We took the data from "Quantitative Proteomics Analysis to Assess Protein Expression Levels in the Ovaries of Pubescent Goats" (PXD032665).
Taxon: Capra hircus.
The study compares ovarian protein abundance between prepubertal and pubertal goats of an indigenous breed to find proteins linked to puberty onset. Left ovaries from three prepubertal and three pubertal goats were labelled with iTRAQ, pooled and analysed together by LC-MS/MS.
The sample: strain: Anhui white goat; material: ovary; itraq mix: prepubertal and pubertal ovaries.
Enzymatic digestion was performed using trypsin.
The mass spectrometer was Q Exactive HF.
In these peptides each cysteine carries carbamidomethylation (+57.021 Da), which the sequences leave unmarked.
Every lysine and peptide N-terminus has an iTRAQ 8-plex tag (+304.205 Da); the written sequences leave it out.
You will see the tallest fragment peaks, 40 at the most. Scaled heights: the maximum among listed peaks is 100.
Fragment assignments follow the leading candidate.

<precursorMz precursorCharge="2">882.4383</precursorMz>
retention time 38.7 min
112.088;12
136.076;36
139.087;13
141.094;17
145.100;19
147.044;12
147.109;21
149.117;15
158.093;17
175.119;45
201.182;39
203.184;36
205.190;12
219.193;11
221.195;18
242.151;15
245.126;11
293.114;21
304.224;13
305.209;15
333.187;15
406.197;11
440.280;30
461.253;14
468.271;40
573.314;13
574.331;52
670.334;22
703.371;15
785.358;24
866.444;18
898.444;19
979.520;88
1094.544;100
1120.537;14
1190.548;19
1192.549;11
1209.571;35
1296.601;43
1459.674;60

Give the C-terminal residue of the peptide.
Arginine (R).

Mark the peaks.
175.119 y1 +R; 333.187 y3 +AS; 574.331 y5 +LQ; 703.371 y6 +E; 866.444 y7 +Y; 979.520 y8 +L; 1094.544 y9 +D; 1209.571 y10 +N(deam); 1296.601 y11 +S; 468.271 b1 +Y; 670.334 b3 +SN(deam); 785.358 b4 +D; 898.444 b5 +L; 1190.548 b7 +YE; 158.093 y1-17; 245.126 y2-17; 1192.549 y10-17; 440.280 a1; 242.151 internal LQ; 293.114 internal YE; 406.197 internal LYE; 112.088 imm. R-17; 136.076 imm. Y

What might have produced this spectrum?
#1 YSN(deam)DLYELQASR, probability 0.99

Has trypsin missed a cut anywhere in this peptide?
Zero missed sites.

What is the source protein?
Host cell factor C1 (HCFC1, A0A452DLE3), residues 94 to 105.

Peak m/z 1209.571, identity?
That peak, m/z 1209.571, is y10: the last 10 residues (NDLYELQASR), charge 1+.

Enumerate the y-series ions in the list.
y1, y3, y5, y6, y7, y8, y9, y10 and y11.